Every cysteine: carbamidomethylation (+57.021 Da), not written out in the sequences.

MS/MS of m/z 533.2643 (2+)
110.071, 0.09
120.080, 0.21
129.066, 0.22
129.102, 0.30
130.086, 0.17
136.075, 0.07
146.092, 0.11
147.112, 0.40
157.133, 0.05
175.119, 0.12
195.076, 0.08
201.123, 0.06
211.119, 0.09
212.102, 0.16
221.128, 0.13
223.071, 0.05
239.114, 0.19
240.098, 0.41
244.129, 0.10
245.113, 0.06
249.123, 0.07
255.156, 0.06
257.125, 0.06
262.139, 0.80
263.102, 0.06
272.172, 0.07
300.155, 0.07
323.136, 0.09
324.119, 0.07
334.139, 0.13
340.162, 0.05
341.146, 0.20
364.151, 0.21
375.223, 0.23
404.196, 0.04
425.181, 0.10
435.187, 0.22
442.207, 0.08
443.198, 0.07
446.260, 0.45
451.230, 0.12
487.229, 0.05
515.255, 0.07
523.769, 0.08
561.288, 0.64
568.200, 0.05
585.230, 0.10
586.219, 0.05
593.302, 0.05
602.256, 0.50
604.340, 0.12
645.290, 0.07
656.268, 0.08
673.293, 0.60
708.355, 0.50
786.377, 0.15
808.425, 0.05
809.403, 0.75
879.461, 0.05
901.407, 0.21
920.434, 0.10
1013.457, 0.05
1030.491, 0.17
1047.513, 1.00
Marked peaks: 147.112 [y1] | 262.139 [y2] | 375.223 [y3] | 446.260 [y4] | 561.288 [y5] | 708.355 [y6] | 809.403 [y7] | 257.125 [b2] | 129.102 [y1-H2O] | 130.086 [y1-NH3] | 244.129 [y2-H2O] | 245.113 [y2-NH3] | 920.434 [y8-NH3] | 239.114 [b2-H2O] | 240.098 [b2-NH3] | 340.162 [b3-H2O] | 341.146 [b3-NH3] | 487.229 [b4-H2O] | 602.256 [b5-H2O] | 673.293 [b6-H2O] | 786.377 [b7-H2O] | 901.407 [b8-H2O] | 221.128 [internal TF-CO] | 249.123 [internal TF] | 263.102 [internal FD] | 300.155 [internal DAI] | 334.139 [internal FDA] | 364.151 [internal TFD] | 435.187 [internal TFDA] | 120.080 [immonium F]
Hits:
1) QQTFDAIDK [0.99]
Theoretical neutral mass: 1064.5138 Da
Mass error: +0.2 ppm
Intensity explained: 68%
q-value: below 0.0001
Precursor neutral mass: 1064.514 Da
Stretches of unproven order: none

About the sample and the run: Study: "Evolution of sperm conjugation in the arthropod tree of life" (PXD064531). Conditions of this sample: organism: Cuerna striata; material: spermatostyles (pooled from several males); extract: SDS-PAGE gel slice, in-gel tryptic digest; fraction: gel slice 2. The protease used was trypsin. MS instrument: Orbitrap Fusion Lumos.